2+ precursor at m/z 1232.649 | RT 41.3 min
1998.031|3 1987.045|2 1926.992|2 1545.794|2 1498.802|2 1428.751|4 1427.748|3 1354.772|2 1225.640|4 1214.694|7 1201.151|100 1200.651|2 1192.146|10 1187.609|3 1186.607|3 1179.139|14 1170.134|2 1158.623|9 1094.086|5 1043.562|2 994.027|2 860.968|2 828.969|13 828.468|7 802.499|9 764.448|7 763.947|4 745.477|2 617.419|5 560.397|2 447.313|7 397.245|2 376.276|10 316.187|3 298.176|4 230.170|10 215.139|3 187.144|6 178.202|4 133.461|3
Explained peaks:
ion	m/z
y1	376.276
y2	447.313
y3	560.397
y4	617.419
y5	745.477
b2	215.139
b3	316.187
b11	1186.607
y10-CH4SO	1214.694
b3-H2O	298.176
b4-H2O	397.245
a2	187.144
parent-CH4SO++	1200.651
cleaved tag	230.170
b11 13C	1187.609
Candidates:
#1 TITVSQDEGVRPSTTM[Oxidation]QGLAK[TMT6plex] - good
Mods: oxidation on M16 and a TMT 6/10/11-plex tag on K21 | Calculated mass: 2463.2842 Da | Intensity explained: 24% | Bond coverage: 8 of 20 | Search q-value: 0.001 | Order taken from the database: T1-I2, V4-R11, P12-M16

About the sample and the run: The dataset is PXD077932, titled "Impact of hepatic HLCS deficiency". The sample under study is from Mus musculus. Recorded for this sample: run type: fraction series; material: liver; genotype: Hlcs floxed; time: 24 h fasted; tmt mix: eGFP-injected control and iCre-injected Hlcs liver knockout; fraction: 21. Protease for the digest: trypsin. The fragmentation method was HCD, and the measurements were made on Orbitrap Fusion Lumos.